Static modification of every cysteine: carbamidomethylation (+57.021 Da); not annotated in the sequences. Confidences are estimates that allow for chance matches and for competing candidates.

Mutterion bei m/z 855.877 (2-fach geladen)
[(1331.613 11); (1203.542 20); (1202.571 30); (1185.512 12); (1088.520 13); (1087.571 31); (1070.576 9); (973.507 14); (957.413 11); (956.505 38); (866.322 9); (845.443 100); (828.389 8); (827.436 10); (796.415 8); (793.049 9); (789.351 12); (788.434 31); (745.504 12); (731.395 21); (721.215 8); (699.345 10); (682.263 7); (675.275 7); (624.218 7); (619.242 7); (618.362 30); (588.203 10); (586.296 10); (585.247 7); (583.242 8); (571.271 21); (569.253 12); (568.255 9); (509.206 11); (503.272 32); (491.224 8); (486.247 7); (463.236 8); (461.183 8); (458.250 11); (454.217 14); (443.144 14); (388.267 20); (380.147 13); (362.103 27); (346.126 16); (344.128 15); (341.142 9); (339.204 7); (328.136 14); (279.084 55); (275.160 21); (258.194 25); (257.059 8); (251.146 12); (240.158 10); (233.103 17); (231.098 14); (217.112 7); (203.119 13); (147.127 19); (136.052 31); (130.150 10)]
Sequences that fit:
#1 YDTEDNQGGLDDLQK (confidence 0.99)
Modifications: none
Chemical formula: C70H107N19O31
Calculated monoisotopic mass: 1709.7380 Da
Intensity explained: 35%
Cleavages seen: 9 of 14
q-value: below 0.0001
Protein: Tetratricopeptide TPR_2 (Tery_3314, Q10ZA6)
Order not fixed by the main ion series: Y1-T3, L10-D11, L13-K15
Interpreted peaks:
- 346.126: DTE internal
- 380.147: b3
- 388.267: y3
- 486.247: y4-NH3
- 503.272: y4
- 509.206: b4
- 624.218: b5
- 731.395: y6
- 788.434: y7
- 827.436: y8-H2O
- 845.443: y8
- 866.322: b7
- 973.507: y9
- 1087.571: y10
- 1202.571: y11
- 1331.613: y12

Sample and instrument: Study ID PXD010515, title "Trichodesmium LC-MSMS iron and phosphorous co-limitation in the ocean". The sample analysed here came from Trichodesmium erythraeum IMS101. Recorded for this sample: strain: IMS101. The sample was digested using trypsin. Measured on Orbitrap Fusion.